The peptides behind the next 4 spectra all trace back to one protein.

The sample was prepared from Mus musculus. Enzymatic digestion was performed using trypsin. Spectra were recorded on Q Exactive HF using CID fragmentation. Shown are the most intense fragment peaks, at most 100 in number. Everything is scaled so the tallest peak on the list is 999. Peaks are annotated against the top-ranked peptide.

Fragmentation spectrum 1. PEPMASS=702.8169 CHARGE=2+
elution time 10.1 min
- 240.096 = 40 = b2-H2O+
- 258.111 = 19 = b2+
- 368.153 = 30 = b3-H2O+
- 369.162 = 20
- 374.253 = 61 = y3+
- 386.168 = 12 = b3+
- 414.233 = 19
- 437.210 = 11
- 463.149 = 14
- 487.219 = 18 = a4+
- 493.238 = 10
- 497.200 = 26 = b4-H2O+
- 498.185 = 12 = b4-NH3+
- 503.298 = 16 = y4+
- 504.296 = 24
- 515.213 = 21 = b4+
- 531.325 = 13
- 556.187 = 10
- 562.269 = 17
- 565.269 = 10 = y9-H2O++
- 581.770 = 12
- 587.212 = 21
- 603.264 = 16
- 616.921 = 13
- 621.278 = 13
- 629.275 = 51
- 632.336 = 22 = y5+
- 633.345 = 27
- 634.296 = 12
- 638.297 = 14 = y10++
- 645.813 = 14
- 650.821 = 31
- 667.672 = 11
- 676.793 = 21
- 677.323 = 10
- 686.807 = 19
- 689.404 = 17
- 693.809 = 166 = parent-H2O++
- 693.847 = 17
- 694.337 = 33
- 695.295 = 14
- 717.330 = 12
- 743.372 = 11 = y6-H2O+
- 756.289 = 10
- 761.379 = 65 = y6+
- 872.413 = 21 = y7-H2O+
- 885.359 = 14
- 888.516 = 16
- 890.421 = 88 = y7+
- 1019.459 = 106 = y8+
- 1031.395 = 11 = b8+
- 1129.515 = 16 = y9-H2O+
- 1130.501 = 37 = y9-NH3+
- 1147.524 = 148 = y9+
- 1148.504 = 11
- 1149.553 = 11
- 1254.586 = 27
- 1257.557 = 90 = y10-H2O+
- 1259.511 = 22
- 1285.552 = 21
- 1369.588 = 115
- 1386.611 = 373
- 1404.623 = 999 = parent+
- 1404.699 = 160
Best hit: EQQEEEEEARK
ID confidence: almost certain, 99%
Runners-up: none in contention

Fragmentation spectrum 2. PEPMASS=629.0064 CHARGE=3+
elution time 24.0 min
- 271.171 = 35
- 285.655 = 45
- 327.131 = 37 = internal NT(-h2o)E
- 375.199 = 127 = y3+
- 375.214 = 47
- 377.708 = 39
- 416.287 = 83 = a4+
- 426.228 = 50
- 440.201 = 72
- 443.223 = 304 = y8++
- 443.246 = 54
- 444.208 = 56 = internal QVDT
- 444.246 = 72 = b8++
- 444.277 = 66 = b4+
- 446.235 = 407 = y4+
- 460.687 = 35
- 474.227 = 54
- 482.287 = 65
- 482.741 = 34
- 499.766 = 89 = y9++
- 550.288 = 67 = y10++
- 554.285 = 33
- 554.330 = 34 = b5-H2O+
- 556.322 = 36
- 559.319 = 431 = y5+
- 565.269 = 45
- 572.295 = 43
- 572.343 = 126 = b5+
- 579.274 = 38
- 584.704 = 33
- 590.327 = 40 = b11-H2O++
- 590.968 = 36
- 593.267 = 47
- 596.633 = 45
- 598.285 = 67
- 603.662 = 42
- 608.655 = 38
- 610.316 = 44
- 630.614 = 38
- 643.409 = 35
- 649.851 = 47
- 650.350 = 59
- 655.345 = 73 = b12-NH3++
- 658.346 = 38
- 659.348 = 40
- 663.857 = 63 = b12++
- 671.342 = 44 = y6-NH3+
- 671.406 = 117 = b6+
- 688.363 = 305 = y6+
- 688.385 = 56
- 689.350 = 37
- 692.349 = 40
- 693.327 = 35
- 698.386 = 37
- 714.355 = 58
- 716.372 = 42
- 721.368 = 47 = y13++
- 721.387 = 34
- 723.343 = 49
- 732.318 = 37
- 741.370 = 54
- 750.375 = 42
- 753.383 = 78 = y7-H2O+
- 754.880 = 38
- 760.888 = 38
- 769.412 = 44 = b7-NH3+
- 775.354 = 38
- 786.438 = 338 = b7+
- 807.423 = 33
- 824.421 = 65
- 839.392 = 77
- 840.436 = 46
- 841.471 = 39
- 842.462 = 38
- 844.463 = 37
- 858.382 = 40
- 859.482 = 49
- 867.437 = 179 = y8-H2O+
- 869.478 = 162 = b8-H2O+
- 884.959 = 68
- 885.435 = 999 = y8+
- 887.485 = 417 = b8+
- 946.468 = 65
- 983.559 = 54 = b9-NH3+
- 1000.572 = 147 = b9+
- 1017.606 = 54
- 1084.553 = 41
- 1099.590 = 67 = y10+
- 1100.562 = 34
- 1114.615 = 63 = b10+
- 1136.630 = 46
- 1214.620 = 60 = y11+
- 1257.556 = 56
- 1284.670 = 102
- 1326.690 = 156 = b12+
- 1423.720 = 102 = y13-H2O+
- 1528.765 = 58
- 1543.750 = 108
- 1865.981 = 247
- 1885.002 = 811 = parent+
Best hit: KTTLQVDTLNT(-h2o)ELAAER
ID confidence: highly likely, 90%
Runners-up: none in contention

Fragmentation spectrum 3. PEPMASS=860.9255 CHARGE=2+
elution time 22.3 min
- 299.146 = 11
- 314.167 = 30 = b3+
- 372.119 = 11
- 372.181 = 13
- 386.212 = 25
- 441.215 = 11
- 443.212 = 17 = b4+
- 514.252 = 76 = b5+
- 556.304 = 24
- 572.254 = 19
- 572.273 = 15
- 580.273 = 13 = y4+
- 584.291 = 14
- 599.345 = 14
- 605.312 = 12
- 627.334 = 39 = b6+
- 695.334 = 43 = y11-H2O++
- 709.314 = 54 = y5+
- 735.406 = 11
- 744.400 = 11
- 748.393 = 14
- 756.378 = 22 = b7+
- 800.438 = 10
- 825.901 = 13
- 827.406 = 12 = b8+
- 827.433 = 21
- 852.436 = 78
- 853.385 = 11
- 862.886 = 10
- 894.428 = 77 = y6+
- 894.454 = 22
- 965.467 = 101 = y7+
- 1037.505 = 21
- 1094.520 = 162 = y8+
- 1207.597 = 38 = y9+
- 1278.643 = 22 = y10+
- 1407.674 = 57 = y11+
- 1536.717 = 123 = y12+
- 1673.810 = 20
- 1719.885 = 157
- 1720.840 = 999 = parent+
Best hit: ALEEALEAK(cam)EEFER
ID confidence: highly likely, 90%
Runners-up: none in contention

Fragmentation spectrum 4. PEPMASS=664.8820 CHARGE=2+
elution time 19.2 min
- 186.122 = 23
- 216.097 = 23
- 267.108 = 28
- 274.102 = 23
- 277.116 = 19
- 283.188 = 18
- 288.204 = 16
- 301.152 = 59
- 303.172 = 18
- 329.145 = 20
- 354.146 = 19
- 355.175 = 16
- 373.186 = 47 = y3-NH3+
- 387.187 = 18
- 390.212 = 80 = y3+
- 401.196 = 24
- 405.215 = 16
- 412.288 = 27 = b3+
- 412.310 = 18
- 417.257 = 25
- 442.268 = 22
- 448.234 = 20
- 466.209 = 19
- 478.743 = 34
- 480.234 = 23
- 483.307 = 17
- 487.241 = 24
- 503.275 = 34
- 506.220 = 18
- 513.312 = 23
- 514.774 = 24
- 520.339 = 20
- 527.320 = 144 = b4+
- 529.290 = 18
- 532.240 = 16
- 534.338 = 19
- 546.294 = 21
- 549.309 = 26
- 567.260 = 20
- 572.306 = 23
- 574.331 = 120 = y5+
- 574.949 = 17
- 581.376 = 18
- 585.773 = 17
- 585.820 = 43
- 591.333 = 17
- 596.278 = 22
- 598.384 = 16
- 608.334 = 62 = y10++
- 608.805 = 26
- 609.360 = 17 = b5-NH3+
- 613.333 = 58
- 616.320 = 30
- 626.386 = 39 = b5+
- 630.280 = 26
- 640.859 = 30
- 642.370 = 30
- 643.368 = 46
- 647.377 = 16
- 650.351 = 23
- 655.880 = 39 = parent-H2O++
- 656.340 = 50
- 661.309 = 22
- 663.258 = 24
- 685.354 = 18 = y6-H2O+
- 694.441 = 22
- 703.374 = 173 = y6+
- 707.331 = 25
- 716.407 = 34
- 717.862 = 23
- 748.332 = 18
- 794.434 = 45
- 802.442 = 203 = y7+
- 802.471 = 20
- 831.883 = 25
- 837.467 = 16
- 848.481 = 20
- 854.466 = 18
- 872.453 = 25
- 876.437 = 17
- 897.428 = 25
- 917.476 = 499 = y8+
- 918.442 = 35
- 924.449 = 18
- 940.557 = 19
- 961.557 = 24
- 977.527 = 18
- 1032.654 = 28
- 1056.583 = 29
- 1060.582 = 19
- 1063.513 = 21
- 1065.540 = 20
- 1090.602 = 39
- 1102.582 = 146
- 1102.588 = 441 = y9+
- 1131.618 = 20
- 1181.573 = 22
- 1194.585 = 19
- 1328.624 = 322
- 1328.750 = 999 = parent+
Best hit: LLK(cam)DVEALSQR
ID confidence: highly likely, 90%
Runners-up: none in contention

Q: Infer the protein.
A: Myosin-10 (Myh10, Q61879).